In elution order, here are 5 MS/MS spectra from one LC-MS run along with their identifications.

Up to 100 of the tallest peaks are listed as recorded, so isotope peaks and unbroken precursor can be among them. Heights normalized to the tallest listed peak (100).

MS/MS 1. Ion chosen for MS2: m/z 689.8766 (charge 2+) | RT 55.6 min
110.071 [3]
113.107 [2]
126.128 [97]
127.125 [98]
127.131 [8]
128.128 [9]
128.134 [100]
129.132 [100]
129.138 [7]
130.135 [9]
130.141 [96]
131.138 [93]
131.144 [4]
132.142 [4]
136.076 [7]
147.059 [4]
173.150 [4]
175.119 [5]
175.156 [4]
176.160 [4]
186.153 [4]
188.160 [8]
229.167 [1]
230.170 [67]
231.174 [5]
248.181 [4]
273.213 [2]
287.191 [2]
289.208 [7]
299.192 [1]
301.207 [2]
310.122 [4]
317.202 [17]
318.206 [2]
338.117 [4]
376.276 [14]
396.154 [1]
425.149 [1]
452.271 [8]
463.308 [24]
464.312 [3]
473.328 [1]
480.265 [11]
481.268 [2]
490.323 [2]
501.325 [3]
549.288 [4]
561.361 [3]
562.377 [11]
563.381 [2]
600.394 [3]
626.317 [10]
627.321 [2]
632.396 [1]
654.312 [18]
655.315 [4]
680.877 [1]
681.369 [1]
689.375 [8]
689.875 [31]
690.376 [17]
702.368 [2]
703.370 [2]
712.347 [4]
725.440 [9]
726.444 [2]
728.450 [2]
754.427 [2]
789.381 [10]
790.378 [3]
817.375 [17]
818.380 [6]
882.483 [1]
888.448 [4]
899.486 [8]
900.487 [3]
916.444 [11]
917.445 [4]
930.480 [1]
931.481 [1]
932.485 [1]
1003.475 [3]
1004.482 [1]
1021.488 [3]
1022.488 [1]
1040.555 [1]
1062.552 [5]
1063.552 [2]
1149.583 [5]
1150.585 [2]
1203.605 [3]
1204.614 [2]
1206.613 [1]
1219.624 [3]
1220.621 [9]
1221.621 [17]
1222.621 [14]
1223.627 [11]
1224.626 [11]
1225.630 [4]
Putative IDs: {"[+229.1629]-SYC[+71.0371]YVSK[+229.1629]": "fairly high"}
Assigned peaks: reporter 129.13 | reporter 128.13 | reporter 127.13 | reporter 126.13 | reporter 130.14 | reporter 131.14 | cleaved tag 230.17 | parent++ 689.88 | y2+ 463.31 | b3+ 654.31 | b1+ 317.20 | b4+ 817.38 | parent++ iso1 690.38 | y1+ 376.28 | b2+ 480.27 | b5+ 916.44 | y3+ 562.38 | a3+ 626.32 | a4+ 789.38 | reporter 130.14 | y4+ 725.44 | reporter 128.13 | a2+ 452.27 | reporter 127.13 | y5+ 899.49 | a1+ 289.21 | reporter 129.14 | immonium Y 136.08 | b4+ iso1 818.38 | y6+ 1062.55 | cleaved tag iso1 231.17 | YC[+71.0371] internal 338.12 | reporter 131.14 | b5+ iso1 917.45 | b3+ iso1 655.32 | YC[+71.0371]-CO internal 310.12 | a5+ 888.45 | reporter iso1 132.14 | b6+ 1003.48 | a4+ iso1 790.38 | y2+ iso1 464.31 | y5+ iso1 900.49 | y4+ iso1 726.44 | y6+ iso1 1063.55 | a3+ iso1 627.32 | y3+ iso1 563.38 | b1+ iso1 318.21 | b2+ iso1 481.27 | b6+ iso1 1004.48 | parent-H2O++ 680.88 | parent-NH3++ 681.37

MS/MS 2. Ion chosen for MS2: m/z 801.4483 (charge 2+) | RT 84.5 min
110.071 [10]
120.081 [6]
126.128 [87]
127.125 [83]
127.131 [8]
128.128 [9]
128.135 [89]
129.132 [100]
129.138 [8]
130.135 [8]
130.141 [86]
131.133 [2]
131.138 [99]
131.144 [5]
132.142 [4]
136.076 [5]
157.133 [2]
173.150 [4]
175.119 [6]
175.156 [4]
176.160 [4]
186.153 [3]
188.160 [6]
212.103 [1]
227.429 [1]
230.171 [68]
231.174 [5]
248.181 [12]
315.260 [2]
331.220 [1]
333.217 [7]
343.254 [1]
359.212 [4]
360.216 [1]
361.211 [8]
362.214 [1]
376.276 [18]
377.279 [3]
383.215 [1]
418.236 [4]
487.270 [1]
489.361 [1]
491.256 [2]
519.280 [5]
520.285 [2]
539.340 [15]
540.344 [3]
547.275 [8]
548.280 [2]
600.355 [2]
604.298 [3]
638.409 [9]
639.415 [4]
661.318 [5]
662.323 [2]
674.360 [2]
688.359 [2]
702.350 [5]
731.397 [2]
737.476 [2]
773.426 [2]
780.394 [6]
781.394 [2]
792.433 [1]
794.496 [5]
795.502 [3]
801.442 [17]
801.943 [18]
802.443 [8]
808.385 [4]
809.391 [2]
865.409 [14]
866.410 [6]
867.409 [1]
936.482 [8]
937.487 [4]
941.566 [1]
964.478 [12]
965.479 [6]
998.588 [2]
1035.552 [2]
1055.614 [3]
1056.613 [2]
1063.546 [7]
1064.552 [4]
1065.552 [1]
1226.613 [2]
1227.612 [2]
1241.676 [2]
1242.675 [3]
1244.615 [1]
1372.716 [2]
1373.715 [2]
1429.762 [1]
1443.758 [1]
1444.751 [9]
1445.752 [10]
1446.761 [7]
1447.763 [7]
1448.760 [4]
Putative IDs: {"(+229.16)-MGEGGFGVVYK(+229.16)": "fairly high"}
Assigned peaks: reporter 129.13 | reporter 131.14 | reporter 128.14 | reporter 126.13 | reporter 130.14 | reporter 127.13 | cleaved tag 230.17 | y1+ 376.28 | parent++ iso1 801.94 | parent++ 801.44 | y2+ 539.34 | b7+ 865.41 | b8+ 964.48 | reporter 128.13 | y3+ 638.41 | a8+ 936.48 | b1+ 361.21 | b3+ 547.28 | reporter 129.14 | reporter 130.14 | parent++ iso2 802.44 | reporter 127.13 | a1+ 333.22 | b9+ 1063.55 | b7+ iso1 866.41 | immonium F 120.08 | b8+ iso1 965.48 | a6+ 780.39 | cleaved tag iso1 231.17 | a3+ 519.28 | y5+ 794.50 | b5+ 661.32 | reporter 131.14 | immonium Y 136.08 | a8+ iso1 937.49 | b6+ 808.39 | b2+ 418.24 | y3+ iso1 639.42 | b9+ iso1 1064.55 | reporter iso1 132.14 | y2+ iso1 540.34 | y1+ iso1 377.28 | y8+ 1055.61 | b4+ 604.30 | y10+ iso1 1242.68 | y5+ iso1 795.50 | y8+ iso1 1056.61 | b6+ iso1 809.39 | b3+ iso1 548.28 | y10+ 1241.68 | a6+ iso1 781.39 | b10+ 1226.61 | a9+ 1035.55 | y7+ 998.59 | y4+ 737.48 | b5+ iso1 662.32 | reporter 131.13 | a3+ iso1 520.29 | b10+ iso1 1227.61 | b9+ iso2 1065.55 | y6+ 941.57 | b7+ iso2 867.41 | parent-H2O++ 792.43 | b1+ iso1 362.21

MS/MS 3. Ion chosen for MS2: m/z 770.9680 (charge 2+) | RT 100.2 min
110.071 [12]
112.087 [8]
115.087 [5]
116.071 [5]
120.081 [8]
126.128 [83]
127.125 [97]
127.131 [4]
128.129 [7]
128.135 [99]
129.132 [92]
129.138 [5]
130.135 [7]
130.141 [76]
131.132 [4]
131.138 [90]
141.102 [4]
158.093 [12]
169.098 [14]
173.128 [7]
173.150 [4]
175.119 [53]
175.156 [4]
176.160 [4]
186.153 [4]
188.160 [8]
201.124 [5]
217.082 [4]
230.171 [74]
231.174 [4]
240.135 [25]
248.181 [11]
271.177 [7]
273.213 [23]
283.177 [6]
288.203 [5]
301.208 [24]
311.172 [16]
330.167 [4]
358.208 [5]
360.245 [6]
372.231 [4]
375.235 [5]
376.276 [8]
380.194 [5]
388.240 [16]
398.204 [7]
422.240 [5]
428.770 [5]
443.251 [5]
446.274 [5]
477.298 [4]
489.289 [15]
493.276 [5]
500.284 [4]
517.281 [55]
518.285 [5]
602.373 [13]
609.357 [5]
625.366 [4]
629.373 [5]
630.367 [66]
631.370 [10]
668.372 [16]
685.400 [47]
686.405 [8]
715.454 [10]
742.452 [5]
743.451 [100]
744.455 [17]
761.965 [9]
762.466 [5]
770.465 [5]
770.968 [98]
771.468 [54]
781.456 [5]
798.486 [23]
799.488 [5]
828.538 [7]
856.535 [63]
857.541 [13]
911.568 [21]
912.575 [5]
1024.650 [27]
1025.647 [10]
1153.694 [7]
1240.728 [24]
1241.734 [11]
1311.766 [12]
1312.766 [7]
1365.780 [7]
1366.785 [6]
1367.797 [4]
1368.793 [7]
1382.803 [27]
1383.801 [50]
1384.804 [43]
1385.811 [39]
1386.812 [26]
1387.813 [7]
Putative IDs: {"(+229.16)-ASELLLPAAASLR": "high"}
Assigned peaks: b5+ 743.45 | reporter 128.14 | parent++ 770.97 | reporter 127.13 | reporter 129.13 | reporter 131.14 | reporter 126.13 | reporter 130.14 | cleaved tag 230.17 | b4+ 630.37 | b6+ 856.54 | b3+ 517.28 | parent++ iso1 771.47 | y1+ 175.12 | y7+ 685.40 | y10+ 1024.65 | PAA internal 240.14 | b1+ 301.21 | y12+ 1240.73 | y8+ 798.49 | a1+ 273.21 | y9+ 911.57 | b5+ iso1 744.46 | y7-NH3+ 668.37 | PAAA internal 311.17 | b2+ 388.24 | a3+ 489.29 | PA internal 169.10 | a4+ 602.37 | b6+ iso1 857.54 | y1-NH3+ 158.09 | y12+ iso1 1241.73 | a5+ 715.45 | y10+ iso1 1025.65 | b4+ iso1 631.37 | parent-H2O++ 761.97 | immonium R-NH3 112.09 | y7+ iso1 686.41 | reporter 130.14 | PAAAS internal 398.20 | y2-NH3+ 271.18 | reporter 128.13 | y11+ 1153.69 | SL-CO internal 173.13 | a6+ 828.54 | a2+ 360.25 | y2+ 288.20 | reporter 129.14 | y3+ 375.24 | y3-NH3+ 358.21 | y9+ iso1 912.58 | b3+ iso1 518.29 | parent-H2O++ iso1 762.47 | SL internal 201.12 | y8+ iso1 799.49 | y8-NH3+ 781.46 | y4+ 446.27 | SELL internal 443.25 | PA-CO internal 141.10 | reporter 127.13 | cleaved tag iso1 231.17 | y5-NH3+ 500.28 | reporter 131.13 | SE internal 217.08 | SEL internal 330.17

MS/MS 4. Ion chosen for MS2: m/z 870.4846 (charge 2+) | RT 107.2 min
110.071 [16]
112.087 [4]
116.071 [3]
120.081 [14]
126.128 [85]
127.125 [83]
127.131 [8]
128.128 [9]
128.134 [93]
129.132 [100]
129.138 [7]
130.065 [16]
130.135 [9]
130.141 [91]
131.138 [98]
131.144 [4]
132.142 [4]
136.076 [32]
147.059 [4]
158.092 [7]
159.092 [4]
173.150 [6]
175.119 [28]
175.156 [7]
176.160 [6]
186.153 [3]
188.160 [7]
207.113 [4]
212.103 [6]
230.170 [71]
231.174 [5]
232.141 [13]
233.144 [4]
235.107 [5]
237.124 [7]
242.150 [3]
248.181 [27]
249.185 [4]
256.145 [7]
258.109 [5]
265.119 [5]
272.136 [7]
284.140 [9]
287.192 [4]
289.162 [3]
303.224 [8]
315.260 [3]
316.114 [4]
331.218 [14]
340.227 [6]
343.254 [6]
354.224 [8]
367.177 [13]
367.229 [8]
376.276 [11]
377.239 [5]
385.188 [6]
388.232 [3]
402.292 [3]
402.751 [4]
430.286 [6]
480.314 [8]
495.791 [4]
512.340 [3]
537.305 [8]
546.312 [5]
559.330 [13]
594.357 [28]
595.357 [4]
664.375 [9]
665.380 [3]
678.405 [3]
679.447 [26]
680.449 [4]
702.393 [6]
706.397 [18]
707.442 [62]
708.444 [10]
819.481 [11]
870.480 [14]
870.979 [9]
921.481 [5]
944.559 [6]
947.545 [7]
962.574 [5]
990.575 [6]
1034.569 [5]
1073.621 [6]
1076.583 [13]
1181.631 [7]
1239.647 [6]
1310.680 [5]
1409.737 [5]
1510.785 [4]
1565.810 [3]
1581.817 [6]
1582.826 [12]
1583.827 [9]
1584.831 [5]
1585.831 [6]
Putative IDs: {"(+229.16)-TVEFLQEYIVNR": "high"}
Assigned peaks: reporter 129.13 | reporter 131.14 | reporter 128.13 | reporter 130.14 | reporter 126.13 | reporter 127.13 | cleaved tag 230.17 | immonium Y 136.08 | y1+ 175.12 | b4+ 706.40 | b1+ 331.22 | parent++ 870.48 | immonium F 120.08 | b3+ 559.33 | b7+ 1076.58 | b5+ 819.48 | reporter 130.14 | parent++ iso1 870.98 | y5+ 664.38 | reporter 128.13 | a1+ 303.22 | reporter 127.13 | y9+ 1181.63 | reporter 129.14 | b6+ 947.55 | y1-NH3+ 158.09 | y2-NH3+ 272.14 | b2+ 430.29 | b8+ 1239.65 | y10+ 1310.68 | y7+ 921.48 | y8+ 1034.57 | y11+ 1409.74 | cleaved tag iso1 231.17 | reporter 131.14 | reporter iso1 132.14 | immonium R-NH3 112.09 | a2+ 402.29 | y2+ 289.16 | y3+ 388.23 | y5+ iso1 665.38 | a4+ 678.41

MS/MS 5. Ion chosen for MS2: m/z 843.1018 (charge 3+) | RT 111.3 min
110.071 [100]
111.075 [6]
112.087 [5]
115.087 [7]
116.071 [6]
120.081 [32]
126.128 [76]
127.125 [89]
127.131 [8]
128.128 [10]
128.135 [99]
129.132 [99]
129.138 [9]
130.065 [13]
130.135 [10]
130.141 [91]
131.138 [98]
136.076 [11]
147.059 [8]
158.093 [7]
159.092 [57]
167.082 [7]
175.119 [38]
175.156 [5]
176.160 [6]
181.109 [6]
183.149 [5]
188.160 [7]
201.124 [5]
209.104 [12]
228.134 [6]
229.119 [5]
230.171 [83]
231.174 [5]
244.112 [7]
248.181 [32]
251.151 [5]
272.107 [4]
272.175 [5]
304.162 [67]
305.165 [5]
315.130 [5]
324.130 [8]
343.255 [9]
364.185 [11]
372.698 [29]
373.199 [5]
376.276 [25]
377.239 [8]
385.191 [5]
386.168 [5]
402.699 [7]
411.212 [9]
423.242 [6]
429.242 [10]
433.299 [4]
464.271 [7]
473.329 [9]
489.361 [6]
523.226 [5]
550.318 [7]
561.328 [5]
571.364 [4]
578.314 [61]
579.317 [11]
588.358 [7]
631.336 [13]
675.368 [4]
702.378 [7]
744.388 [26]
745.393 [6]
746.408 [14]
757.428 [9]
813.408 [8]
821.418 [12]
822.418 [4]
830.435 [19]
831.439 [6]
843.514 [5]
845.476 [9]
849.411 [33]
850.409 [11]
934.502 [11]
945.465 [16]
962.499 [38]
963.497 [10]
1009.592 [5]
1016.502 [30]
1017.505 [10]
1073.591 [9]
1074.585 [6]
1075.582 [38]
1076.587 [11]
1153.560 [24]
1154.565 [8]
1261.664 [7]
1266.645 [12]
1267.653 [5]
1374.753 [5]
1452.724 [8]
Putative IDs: {"[+229.1629]-FSNPC[+71.0371]ILWLHADQAVLDER": "fairly high"}
Assigned peaks: immonium H 110.07 | reporter 128.14 | reporter 129.13 | reporter 131.14 | reporter 130.14 | reporter 127.13 | cleaved tag 230.17 | reporter 126.13 | y2+ 304.16 | b3+ 578.31 | immonium W 159.09 | b6+ 962.50 | b7+ 1075.58 | y1+ 175.12 | b5+ 849.41 | immonium F 120.08 | y9+ 1016.50 | y10+ 1153.56 | y7+ 830.44 | y8+ 945.47 | y5+ 631.34 | y11+ 1266.65 | a5+ 821.42 | HA internal 209.10 | b5+ iso1 850.41 | b7+ iso1 1076.59 | a6+ 934.50 | b3+ iso1 579.32 | reporter 130.14 | y9+ iso1 1017.51 | b6+ iso1 963.50 | reporter 128.13 | reporter 129.14 | reporter 127.13 | HAD internal 324.13 | y7-NH3+ 813.41 | y10+ iso1 1154.57 | y12+ 1452.72 | b1+ 377.24 | y1-NH3+ 158.09 | y6+ 702.38 | a3+ 550.32 | b8+ 1261.66 | b2+ 464.27 | PC[+71.0371]-CO internal 244.11 | immonium H iso1 111.08 | HA-CO internal 181.11 | y7+ iso1 831.44 | b9+ 1374.75 | cleaved tag iso1 231.17 | LH internal 251.15 | y11+ iso1 1267.65 | immonium R-NH3 112.09 | ADQ internal 315.13 | ADQA internal 386.17 | y2+ iso1 305.17 | LD-CO internal 201.12 | PC[+71.0371]I internal 385.19 | LD internal 229.12 | PC[+71.0371] internal 272.11 | a5+ iso1 822.42 | b4+ 675.37

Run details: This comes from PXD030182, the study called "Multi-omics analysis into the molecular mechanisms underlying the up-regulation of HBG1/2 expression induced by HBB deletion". Sample origin: Homo sapiens. Recorded for this sample: strain: HUDEP2; material: cells; mixed conditions: wild type and HBB knockout. The protein sample was treated with trypsin for digestion. Instrument used: LTQ Orbitrap. Fragmentation used: HCD.